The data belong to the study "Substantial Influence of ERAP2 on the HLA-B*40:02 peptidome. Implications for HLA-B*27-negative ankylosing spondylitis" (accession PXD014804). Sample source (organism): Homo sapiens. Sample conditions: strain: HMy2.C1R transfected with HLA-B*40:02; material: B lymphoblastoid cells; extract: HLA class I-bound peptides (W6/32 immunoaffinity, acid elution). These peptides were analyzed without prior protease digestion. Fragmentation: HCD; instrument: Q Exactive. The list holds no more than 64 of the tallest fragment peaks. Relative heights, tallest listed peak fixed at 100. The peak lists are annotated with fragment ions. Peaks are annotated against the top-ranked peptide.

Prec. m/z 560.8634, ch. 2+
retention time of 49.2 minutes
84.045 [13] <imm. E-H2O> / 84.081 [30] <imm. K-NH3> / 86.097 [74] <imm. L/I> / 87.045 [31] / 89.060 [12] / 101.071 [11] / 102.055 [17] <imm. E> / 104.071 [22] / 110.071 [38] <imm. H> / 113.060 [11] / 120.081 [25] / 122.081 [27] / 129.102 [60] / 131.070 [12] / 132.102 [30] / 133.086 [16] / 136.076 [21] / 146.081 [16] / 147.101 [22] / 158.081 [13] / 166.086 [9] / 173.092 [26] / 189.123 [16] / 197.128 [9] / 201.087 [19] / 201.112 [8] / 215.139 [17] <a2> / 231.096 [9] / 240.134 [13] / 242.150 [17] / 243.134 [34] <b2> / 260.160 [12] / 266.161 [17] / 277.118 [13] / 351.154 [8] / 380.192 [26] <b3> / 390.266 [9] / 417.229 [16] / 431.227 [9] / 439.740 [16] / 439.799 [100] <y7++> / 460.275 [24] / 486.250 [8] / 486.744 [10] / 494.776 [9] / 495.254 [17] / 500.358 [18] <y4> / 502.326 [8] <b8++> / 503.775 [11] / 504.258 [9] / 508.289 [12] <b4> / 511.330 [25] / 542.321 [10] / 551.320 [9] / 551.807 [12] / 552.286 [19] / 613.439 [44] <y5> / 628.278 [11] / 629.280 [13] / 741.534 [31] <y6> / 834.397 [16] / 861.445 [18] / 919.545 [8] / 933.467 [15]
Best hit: LEHKIIIRV 0.99
Modified residues: none; Theoretical neutral mass: 1119.7128 Da; Mass error: -0.5 ppm; Matched intensity: 37%; Backbone bonds with an ion: 5 of 8; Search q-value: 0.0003; Neutral mass: 1119.712 Da; Order taken from the database: L1-E2, I6-R8